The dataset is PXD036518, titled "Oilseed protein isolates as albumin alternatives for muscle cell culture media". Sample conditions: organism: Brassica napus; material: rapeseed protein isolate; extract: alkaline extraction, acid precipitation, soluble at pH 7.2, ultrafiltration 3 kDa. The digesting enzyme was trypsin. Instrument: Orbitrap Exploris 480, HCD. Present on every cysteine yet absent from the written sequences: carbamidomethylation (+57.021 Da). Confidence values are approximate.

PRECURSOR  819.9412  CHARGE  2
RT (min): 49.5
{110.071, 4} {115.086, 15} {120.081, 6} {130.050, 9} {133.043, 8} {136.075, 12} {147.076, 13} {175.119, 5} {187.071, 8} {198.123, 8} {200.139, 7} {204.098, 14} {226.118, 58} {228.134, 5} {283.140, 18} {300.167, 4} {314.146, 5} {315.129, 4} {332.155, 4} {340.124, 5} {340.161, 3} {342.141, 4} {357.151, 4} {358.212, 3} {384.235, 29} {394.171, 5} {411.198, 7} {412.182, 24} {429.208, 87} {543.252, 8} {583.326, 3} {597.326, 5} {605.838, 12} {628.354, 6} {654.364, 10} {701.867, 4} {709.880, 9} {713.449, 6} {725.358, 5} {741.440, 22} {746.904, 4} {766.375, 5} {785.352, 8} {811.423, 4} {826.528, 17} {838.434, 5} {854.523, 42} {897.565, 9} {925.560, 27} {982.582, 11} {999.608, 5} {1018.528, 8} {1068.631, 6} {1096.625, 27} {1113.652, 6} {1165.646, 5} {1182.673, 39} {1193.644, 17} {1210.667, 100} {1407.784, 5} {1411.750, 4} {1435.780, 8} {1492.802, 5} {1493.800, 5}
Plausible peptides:
1) NLRPFLLAGNNPQGQ, 50%
2) NLRPFLIAGNNPQGQ, 50%
Neutral mass: 1637.868 Da
Marked peaks (best match):
y1+: 147.076
y2+: 204.098
y3+: 332.155
y4+: 429.208
y5+: 543.252
y8+: 785.352
y13+: 1411.750
b2+: 228.134
b3+: 384.235
b5+: 628.354
b6+: 741.440
b7+: 854.523
b8+: 925.560
b9+: 982.582
b10+: 1096.625
b11+: 1210.667
b11++: 605.838
b12++: 654.364
b13+: 1435.780
b14+: 1492.802
b14++: 746.904
y1-NH3+: 130.050
y2-NH3+: 187.071
y3-H2O+: 314.146
y3-NH3+: 315.129
y4-H2O+: 411.198
y4-NH3+: 412.182
b11-NH3+: 1193.644
b11-NH3++: 597.326
b13-NH3++: 709.880
a2+: 200.139
a6+: 713.449
a7+: 826.528
a8+: 897.565
a10+: 1068.631
a11+: 1182.673
a13+: 1407.784
prec-NH3++: 811.423
internal PQ-CO: 198.123
internal PQ: 226.118
internal PQG: 283.140
internal NPQ: 340.161
internal AGNN: 357.151
internal PFL: 358.212
Imm-F: 120.081
b14+ iso1: 1493.800